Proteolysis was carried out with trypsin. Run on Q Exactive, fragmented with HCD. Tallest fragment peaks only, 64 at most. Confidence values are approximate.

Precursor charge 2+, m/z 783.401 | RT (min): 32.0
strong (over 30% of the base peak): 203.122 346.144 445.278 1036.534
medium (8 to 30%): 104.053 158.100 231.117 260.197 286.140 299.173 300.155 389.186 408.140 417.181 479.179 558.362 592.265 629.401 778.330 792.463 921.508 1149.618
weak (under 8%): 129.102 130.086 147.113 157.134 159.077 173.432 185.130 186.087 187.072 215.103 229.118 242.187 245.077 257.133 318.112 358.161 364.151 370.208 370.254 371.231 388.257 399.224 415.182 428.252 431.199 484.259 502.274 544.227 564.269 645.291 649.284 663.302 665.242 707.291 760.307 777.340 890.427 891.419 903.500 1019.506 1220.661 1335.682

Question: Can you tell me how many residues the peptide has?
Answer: The peptide has 14 residues.

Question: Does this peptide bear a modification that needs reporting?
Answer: No, there is none to report.

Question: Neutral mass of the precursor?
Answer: With 1.00728 as the proton mass, (m/z − 1.00728) × 2 = 1564.787 Da.

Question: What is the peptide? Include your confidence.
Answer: MVDAIDEYAIGQLK
Estimated confidence: firm

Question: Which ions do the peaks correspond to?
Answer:
104.05,immonium M
129.10,y1-H2O
130.09,y1-NH3
147.11,y1
157.13,internal-AI-CO
159.08,internal-DA-CO
185.13,internal-AI
186.09,internal-GQ
187.07,internal-DA
203.12,a2
215.10,internal-VD
229.12,internal-ID
231.12,b2
242.19,y2-H2O
245.08,internal-DE
260.20,y2
286.14,internal-VDA
299.17,internal-IGQ
300.16,internal-DAI
346.14,b3
358.16,internal-IDE
364.15,internal-EYA
370.21,internal-AIGQ
371.23,y3-NH3
388.26,y3
389.19,a4
399.22,internal-VDAI
408.14,internal-DEY
415.18,internal-DAID
417.18,b4
428.25,y4-NH3
445.28,y4
479.18,internal-DEYA
558.36,y5
629.40,y6
645.29,b6
792.46,y7
903.50,y8-H2O
921.51,y8
1019.51,y9-NH3
1036.53,y9
1149.62,y10
1220.66,y11
1335.68,y12

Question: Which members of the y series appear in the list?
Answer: y1, y2, y3, y4, y5, y6, y7, y8, y9, y10, y11 and y12.

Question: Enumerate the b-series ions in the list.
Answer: b2, b3, b4 and b6.

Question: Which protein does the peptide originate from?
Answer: Heat shock protein 90-2 (HSP90-2, P55737), residues 492 to 505; the same sequence is also encoded elsewhere (other genes: 11).

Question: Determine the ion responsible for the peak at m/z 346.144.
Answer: The peak at m/z 346.144 comes from b3, that is, the first 3 residues (MVD), charge 1+.